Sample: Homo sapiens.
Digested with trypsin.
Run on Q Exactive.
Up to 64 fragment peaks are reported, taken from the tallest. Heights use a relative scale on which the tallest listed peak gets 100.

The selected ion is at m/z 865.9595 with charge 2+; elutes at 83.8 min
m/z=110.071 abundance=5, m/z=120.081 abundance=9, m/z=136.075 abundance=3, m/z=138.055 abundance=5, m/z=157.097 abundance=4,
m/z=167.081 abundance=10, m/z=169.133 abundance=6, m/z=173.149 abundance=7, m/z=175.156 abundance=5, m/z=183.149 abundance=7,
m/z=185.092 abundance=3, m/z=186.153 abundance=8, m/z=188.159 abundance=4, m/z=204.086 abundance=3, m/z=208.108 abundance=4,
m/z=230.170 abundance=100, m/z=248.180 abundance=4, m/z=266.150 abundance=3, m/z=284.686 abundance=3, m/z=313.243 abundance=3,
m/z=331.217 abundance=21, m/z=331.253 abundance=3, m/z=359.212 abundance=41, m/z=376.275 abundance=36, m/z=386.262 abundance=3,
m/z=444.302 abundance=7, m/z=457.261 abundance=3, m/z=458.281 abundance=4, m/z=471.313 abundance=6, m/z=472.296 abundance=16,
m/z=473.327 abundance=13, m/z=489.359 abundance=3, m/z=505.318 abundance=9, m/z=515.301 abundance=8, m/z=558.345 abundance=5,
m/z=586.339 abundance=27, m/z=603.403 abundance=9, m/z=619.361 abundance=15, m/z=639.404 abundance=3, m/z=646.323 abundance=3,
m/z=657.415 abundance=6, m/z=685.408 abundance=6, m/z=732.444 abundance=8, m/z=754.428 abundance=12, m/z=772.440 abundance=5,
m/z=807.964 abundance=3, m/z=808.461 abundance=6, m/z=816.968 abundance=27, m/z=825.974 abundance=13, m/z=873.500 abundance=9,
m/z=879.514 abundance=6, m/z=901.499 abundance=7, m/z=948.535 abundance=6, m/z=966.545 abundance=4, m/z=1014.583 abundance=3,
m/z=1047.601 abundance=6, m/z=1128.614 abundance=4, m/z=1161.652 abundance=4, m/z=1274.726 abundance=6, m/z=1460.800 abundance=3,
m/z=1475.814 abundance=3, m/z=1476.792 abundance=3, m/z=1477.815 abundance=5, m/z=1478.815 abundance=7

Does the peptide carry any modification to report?
Yes. Modification entry: a TMT 6/10/11-plex tag on the N-terminus, phosphorylation on S5 and a TMT 6/10/11-plex tag on K10.

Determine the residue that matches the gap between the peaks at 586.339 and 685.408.
The gap amounts to 99.069; the matching residue is valine (V) at residue mass 99.068.

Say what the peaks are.
230.17  cleaved tag
359.21  b1
376.28  y1
586.34  b3
816.97  parent-H3PO4^2+
331.22  a1
472.30  b2
619.36  y3
754.43  b5-H3PO4
505.32  y2
120.08  immonium F
732.44  y4
901.50  b6-H3PO4
444.30  a2
657.42  a4
948.54  y6-H3PO4
1047.60  y7-H3PO4
685.41  b4
1274.73  y9-H3PO4
879.51  y5
558.35  a3
1128.61  b8-H3PO4
1161.65  y8-H3PO4
1014.58  b7-H3PO4

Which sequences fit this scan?
(tmt)-ELNVS(ph)FINEK(tmt) [very strong, 99%]

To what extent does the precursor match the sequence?
Referenced to the computed m/z of 865.9602, the error is -0.8 ppm.

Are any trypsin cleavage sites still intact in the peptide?
Missed cleavages: none.

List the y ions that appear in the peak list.
y1, y2, y3, y4 and y5.